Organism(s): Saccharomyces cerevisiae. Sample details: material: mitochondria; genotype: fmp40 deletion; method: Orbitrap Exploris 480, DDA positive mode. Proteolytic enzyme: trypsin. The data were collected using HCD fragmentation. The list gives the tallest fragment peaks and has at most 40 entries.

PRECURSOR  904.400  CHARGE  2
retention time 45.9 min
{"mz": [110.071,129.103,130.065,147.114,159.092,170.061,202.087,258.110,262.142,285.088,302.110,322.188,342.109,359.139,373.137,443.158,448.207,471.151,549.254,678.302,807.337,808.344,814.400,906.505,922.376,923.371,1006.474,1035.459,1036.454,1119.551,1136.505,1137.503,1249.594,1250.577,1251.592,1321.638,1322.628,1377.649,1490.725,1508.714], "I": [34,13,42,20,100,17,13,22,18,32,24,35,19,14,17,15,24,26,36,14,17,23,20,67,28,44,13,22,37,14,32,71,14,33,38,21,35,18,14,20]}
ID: WN[Deamidated]GEALTIDEETGEDK
Match probability: 0.98
Mods: deamidation on N2 | Share of listed intensity explained: 44% | Backbone bonds with an ion: 12 of 15 | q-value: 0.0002 | Organism: Saccharomyces cerevisiae | Order not shown by the fragments: W1-N2, E4-A5, G13-E14
What each peak is:
147.114	y1 +K
262.142	y2 +D
448.207	y4 +GE
549.254	y5 +T
678.302	y6 +E
807.337	y7 +E
922.376	y8 +D
1035.459	y9 +I
1136.505	y10 +T
1249.594	y11 +L
302.110	b2 +WN[Deamidated]
359.139	b3 +G
129.103	y1-H2O
285.088	b2-NH3
342.109	b3-NH3
471.151	b4-NH3
258.110	int(GEA)
373.137	int(N[Deamidated]GEA)
159.092	immonium W